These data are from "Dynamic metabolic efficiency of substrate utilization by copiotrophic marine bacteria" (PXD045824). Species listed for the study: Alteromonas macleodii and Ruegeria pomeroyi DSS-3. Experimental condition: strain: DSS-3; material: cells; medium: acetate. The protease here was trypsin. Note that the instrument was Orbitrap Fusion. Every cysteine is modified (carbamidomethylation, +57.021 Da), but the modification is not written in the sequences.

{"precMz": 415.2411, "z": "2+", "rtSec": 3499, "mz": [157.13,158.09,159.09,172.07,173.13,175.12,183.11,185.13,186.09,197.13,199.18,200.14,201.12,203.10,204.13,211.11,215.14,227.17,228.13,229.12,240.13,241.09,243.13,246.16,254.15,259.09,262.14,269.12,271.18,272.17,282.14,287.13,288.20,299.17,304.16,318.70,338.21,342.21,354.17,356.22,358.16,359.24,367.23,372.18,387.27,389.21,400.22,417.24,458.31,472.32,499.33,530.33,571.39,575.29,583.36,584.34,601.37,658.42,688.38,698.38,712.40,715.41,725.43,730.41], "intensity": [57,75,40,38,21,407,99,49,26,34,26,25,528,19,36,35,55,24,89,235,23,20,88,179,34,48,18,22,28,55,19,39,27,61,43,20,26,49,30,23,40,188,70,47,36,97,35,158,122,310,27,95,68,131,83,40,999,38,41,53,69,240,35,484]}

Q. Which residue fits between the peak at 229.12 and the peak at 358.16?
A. Here the gap is 129.04, a match for glutamate (E) with its residue mass of 129.04.

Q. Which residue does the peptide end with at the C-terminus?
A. R (arginine).

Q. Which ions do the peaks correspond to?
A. y1 +R 175.12, y2 +A 246.16, y3 +L 359.24, y4 +L 472.32, y5 +E 601.37, y6 +E 730.41, b2 +VE 229.12, b3 +E 358.16, y1-17 158.09, y3-17 342.21, y5-18 583.36, y5-17 584.34, y6-18 712.40, b2-18 211.11, a2 201.12, LA-28 internal 157.13, LA internal 185.13, LL-28 internal 199.18, EL-28 internal 215.14, LL internal 227.17, EL internal 243.13, EE internal 259.09, ELL-18 internal 338.21, ELL internal 356.22, EEL internal 372.18

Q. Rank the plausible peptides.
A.
#1 VEELLAR [0.98]